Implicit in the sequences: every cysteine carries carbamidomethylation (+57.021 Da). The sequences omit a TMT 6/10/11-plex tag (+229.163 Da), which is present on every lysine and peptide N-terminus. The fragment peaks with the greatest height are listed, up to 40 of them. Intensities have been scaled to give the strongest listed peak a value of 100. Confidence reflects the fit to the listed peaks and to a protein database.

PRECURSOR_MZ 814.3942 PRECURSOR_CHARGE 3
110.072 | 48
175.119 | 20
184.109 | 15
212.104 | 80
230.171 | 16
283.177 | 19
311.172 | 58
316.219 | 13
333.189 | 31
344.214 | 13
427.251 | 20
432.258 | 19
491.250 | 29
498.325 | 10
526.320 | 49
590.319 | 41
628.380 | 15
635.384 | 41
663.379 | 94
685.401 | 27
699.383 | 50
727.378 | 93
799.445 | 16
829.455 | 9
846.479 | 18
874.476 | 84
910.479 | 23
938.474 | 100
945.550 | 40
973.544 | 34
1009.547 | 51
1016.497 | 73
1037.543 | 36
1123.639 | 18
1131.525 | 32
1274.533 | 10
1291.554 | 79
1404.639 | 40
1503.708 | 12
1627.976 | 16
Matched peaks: y1 175.12 | y3 333.19 | y4 432.26 | y6 628.38 | y7 685.40 | y8 799.45 | y10 1016.50 | y11 1131.53 | y12 1291.55 | y13 1404.64 | y14 1503.71 | b1 344.21 | b2 491.25 | b3 590.32 | b4 727.38 | b6 938.47 | b7 1037.54 | y12-NH3 1274.53 | b2-CH4SO 427.25 | b3-CH4SO 526.32 | b4-CH4SO 663.38 | b6-CH4SO 874.48 | b7-CH4SO 973.54 | a1 316.22 | a4 699.38 | a6 910.48 | a7 1009.55 | int PN-CO 184.11 | int PN 212.10 | int PNV 311.17 | Imm-H 110.07 | intact tag 230.17
Sequence: NM(ox)VHPNVICDGCNGPVVGTR (0.99)
Mods: oxidation on M2
Formula: C97[13C]4H166N31[15N]O32S3
Mass error: -0.2 ppm
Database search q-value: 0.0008
Source protein: Sequestosome-1 (SQSTM1, Q13501)
Organism: Homo sapiens
Observed mass: 2440.161 Da
Order not shown by the fragments: P5-N6, G11-C12, P15-V16, G18-T19

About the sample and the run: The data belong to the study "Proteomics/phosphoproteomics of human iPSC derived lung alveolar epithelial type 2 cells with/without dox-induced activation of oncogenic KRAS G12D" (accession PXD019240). Taxonomy: Homo sapiens. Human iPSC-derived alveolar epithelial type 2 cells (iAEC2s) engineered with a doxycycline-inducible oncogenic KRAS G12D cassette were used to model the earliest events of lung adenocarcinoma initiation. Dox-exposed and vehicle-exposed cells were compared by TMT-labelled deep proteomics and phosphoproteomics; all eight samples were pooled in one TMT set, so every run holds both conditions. Protease: trypsin. Source instrument: Q Exactive HF-X. Charge deconvolution was applied to those fragments whose charge was readable.